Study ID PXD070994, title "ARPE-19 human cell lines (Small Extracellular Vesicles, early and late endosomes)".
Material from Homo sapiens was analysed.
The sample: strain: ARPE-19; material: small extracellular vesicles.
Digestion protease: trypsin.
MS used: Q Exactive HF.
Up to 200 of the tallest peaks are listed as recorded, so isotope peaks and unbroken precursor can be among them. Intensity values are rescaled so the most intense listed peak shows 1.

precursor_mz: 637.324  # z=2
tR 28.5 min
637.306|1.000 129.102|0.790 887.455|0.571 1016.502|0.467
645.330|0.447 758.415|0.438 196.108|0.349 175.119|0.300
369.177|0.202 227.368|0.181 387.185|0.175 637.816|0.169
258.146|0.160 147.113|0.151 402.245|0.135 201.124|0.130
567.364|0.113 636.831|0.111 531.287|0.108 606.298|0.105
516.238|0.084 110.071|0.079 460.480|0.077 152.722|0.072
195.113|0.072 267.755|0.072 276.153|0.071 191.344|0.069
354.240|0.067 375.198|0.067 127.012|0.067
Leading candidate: [Formyl]-TKEEINELNR 75% / T[Formyl]KEEINELNR 5%
Localization is not certain.
Interpreted peaks (best match): 175.12 y_1 | 258.15 b_2 | 369.18 b_3-18 | 387.19 b_3 | 402.25 y_3 | 531.29 y_4 | 645.33 y_5 | 758.42 y_6 | 887.46 y_7 | 1016.50 y_8